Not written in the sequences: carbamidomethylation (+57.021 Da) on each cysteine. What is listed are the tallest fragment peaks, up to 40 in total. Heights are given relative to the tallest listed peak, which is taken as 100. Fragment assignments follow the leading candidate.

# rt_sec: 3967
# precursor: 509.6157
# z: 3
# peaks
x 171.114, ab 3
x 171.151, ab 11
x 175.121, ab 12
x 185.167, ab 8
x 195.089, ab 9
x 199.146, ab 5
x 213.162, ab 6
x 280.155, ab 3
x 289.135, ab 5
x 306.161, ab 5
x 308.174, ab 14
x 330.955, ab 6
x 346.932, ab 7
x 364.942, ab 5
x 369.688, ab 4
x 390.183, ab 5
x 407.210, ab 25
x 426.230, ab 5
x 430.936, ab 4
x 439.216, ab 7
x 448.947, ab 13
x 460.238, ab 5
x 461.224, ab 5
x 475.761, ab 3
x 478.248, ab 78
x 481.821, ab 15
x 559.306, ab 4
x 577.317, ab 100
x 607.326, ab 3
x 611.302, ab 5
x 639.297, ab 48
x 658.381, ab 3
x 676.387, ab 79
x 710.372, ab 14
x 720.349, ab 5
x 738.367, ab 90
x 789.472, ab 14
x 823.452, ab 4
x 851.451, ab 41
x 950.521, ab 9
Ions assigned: 171.114 int VA; 171.151 int VV-CO; 175.121 y1; 185.167 int VI-CO; 195.089 b2; 199.146 int VV; 213.162 int VI; 280.155 y5-H2O++; 289.135 y2-NH3; 306.161 y2; 308.174 b3; 369.688 b7++; 390.183 y3-NH3; 407.210 y3; 426.230 b8++; 439.216 b4; 460.238 y4-H2O; 461.224 y4-NH3; 475.761 b9++; 478.248 y4; 559.306 y5-H2O; 577.317 y5; 611.302 a6; 639.297 b6; 658.381 y6-H2O; 676.387 y6; 710.372 a7; 720.349 b7-H2O; 738.367 b7; 789.472 y7; 823.452 a8; 851.451 b8; 950.521 b9
Peptide candidates:
1. GHLMAEVIVVATMR (confidence 99%)
Chemical formula: C66H115N19O18S2
Theoretical neutral mass: 1525.8109 Da
Source protein: Polyunsaturated fatty acid lipoxygenase ALOX15 (ALOX15, P16050)
Residues: 364-377
Neutral mass: 1525.825 Da
Order taken from the database: G1-H2, A5-E6

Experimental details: Source organism: Homo sapiens. The sample was digested using trypsin. These are HCD spectra.